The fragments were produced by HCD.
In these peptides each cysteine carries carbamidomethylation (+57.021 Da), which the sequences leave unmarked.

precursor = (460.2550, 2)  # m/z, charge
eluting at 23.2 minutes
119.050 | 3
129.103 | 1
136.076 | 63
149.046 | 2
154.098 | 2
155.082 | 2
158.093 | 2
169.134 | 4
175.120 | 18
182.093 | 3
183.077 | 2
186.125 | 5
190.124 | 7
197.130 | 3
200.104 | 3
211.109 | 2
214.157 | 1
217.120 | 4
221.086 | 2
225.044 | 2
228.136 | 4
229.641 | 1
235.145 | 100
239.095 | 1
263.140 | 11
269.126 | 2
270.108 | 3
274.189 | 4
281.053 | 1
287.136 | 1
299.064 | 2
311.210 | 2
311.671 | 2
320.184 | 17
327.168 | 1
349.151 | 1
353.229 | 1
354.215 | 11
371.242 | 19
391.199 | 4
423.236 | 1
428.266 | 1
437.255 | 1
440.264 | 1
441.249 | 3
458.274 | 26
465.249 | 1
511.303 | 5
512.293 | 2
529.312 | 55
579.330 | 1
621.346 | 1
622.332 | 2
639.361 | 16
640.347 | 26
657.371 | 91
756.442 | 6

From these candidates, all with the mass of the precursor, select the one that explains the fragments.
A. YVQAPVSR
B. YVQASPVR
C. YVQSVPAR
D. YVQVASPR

The answer is B, YVQASPVR.

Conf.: 0.99
Assigned peaks: Y immonium (136.076), y1-NH3 (158.093), internal PV-CO (169.134), y1 (175.120), internal PV (197.130), internal QA (200.104), internal VQ (228.136), y4 2+ (229.641), a2 (235.145), b2 (263.140), internal QAS-H2O (269.126), y2 (274.189), internal QAS (287.136), y6-H2O 2+ (320.184), y3-H2O (353.229), y3-NH3 (354.215), y3 (371.242), b3 (391.199), y4-H2O (440.264), y4-NH3 (441.249), y4 (458.274), y5-H2O (511.303), y5 (529.312), y6-H2O (639.361), y6-NH3 (640.347), y6 (657.371), y7 (756.442)